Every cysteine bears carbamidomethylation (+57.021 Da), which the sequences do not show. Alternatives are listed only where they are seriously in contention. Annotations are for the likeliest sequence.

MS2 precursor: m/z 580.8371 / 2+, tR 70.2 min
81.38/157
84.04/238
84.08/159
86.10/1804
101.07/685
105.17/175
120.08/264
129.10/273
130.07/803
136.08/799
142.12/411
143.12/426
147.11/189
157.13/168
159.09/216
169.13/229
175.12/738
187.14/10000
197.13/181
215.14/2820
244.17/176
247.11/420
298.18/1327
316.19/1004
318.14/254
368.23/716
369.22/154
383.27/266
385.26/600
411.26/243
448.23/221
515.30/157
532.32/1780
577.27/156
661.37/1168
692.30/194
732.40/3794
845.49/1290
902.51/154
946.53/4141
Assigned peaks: 175.12 -> y1, 385.26 -> y3, 532.32 -> y4, 661.37 -> y5, 732.40 -> y6, 845.49 -> y7, 946.53 -> y8, 215.14 -> b2, 316.19 -> b3, 368.23 -> y3-17, 515.30 -> y4-17, 197.13 -> b2-18, 298.18 -> b3-18, 411.26 -> b4-18, 187.14 -> a2, 84.04 -> E-18 immonium, 86.10 -> L/I immonium, 120.08 -> F immonium
Likeliest peptide: TITIAEFPIR
Reliability: secure, 99%
Calculated monoisotopic mass: 1159.6601 Da
Error: -0.4 ppm
Bonds covered: 7 of 9
Protein's organism: Segatella baroniae

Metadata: Sampled organism(s): Segatella baroniae B14. Conditions of this sample: strain: B14; material: cells; medium: M2-B. Proteins were proteolysed with trypsin. Instrument: Q Exactive HF, HCD.